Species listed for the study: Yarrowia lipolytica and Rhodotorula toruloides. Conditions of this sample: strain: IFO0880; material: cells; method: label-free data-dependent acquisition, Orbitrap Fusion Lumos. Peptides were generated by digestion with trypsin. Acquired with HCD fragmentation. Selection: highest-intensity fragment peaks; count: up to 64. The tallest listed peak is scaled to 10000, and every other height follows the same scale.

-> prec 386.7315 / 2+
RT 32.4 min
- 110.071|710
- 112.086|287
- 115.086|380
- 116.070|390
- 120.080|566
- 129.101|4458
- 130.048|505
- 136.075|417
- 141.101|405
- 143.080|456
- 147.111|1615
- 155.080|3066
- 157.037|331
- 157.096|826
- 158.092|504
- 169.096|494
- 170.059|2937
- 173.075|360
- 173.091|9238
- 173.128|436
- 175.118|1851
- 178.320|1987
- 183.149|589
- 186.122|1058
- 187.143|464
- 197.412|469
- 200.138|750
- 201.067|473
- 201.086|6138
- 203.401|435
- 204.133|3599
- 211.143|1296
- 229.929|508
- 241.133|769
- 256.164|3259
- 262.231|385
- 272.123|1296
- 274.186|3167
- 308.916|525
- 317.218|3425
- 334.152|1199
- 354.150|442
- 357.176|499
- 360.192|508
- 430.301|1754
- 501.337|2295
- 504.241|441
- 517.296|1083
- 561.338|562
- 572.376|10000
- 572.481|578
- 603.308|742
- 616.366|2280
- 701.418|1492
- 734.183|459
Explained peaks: 147.111 y1, 204.133 y2, 317.218 y3, 430.301 y4, 501.337 y5, 572.376 y6, 701.418 y7, 201.086 b2, 272.123 b3, 129.101 y1-H2O, 186.122 y2-H2O, 173.091 a2, 115.086 int AA-CO, 143.080 int AA, 256.164 int AAL
Ranking: {"AEAALLGK": 0.99}
Modified residues: none | Formula: C34H61N9O11 | Measured neutral mass: 771.448 Da